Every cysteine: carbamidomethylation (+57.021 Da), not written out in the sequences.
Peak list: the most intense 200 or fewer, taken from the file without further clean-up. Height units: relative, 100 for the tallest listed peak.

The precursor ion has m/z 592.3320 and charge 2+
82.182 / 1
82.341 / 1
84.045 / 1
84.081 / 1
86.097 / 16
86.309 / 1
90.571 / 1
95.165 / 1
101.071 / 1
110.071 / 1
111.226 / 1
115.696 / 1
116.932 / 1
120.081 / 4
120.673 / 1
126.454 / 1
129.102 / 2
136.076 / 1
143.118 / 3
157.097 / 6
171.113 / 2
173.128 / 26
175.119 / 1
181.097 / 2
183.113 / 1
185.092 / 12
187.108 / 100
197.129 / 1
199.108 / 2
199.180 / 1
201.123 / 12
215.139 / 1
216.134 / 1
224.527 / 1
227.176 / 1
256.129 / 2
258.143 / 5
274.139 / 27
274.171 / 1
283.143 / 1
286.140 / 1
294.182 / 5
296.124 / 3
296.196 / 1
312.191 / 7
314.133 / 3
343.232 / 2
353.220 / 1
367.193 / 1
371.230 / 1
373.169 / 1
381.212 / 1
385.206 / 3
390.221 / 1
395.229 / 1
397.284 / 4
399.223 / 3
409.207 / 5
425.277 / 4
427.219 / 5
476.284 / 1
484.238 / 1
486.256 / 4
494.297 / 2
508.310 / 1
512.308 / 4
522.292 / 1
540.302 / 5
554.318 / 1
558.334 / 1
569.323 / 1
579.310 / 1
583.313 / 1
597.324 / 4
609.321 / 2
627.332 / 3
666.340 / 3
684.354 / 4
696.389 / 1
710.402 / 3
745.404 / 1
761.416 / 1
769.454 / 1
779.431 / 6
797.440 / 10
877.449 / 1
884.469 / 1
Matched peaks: 86.10 = imm(L/I); 129.10 = VG-CO internal; 143.12 = GI-CO internal; 157.10 = VG internal; 171.11 = GI internal; 173.13 = a2; 181.10 = PT-H2O internal; 183.11 = b2-H2O; 185.09 = SP internal; 187.11 = y2; 197.13 = TL-H2O internal; 199.11 = PT internal; 199.18 = LI-CO internal; 201.12 = b2; 215.14 = TL internal; 227.18 = LI internal; 256.13 = y3-H2O; 258.14 = b3; 274.14 = y3; 286.14 = GID internal; 294.18 = PTL-H2O internal; 296.12 = DPT-H2O internal; 312.19 = PTL internal; 314.13 = DPT internal; 343.23 = a4; 353.22 = b4-H2O; 371.23 = b4; 385.21 = VGID internal; 425.28 = PTLI internal; 427.22 = IDPT internal; 486.26 = b5; 512.31 = PTLIS internal; 583.31 = b6; 666.34 = b7-H2O; 684.35 = b7; 779.43 = b8-H2O; 797.44 = b8
Best candidate: TVGIDPTLISPA
Posterior probability: 99%
Modified residues: none | Formula: C53H90N12O18 | Calculated mass: 1182.6496 Da | Precursor mass error: -0.1 ppm | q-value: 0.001 | Protein match: Probable Xaa-Pro aminopeptidase P (SMACR_08089, A0A8S8ZKU6) | Location: 181-192 | Neutral mass: 1182.649 Da | Specificity: one end was not made by the enzyme | Order taken from the database: T1-V2, P11-A12

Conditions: Species of origin: Sordaria macrospora. Sample details: strain: R19027 (wild type); genotype: wild type; genome: PRJNA391581; material: mycelium; time: 7 days; medium: BMM liquid medium; method: trypsin digestion, pH 8. The protease here was trypsin.